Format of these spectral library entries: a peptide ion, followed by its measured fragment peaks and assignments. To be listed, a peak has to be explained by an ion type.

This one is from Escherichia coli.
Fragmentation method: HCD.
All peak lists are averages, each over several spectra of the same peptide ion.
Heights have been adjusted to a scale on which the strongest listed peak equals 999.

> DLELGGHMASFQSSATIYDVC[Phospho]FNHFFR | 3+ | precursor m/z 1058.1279
- 229.120 | 878 b(2)
- 322.188 | 390 y(2)
- 358.162 | 999 b(3)
- 469.258 | 500 y(3)
- 606.315 | 445 y(4)
- 720.360 | 465 y(5)
- 722.346 | 677 b(7)
- 808.364 | 394 b(16)-NH3++
- 853.383 | 408 b(8)
- 867.432 | 692 y(6)
- 924.426 | 802 b(9)
- 1011.447 | 520 b(10)
- 1140.514 | 374 b(11)-H2O
- 1158.531 | 550 b(11)
- 1286.586 | 807 b(12)
- 1614.739 | 412 b(16)-H2O
- 1615.734 | 553 b(16)-H2O 13C
Confidence in the match: firm, 99%

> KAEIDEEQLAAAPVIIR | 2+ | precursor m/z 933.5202
- 175.120 | 385 y(1)
- 442.271 | 187 b(4)
- 557.294 | 246 b(5)
- 597.413 | 554 y(5)
- 668.451 | 401 y(6)
- 739.486 | 550 y(7)
- 810.527 | 999 y(8)
- 923.611 | 498 y(9)
- 925.016 | 283 parent-NH3++
- 943.447 | 219 b(8)
- 1051.677 | 496 y(10)
- 1056.533 | 242 b(9)
- 1180.720 | 376 y(11)
- 1198.607 | 245 b(11)
- 1269.653 | 240 b(12)
- 1309.753 | 396 y(12)
- 1424.786 | 689 y(13)
- 1537.877 | 289 y(14)
Confidence in the match: good, 85%
Not ruled out: KAEIN[Deamidated]EEQLAAAPVIIR (speculative, 5%)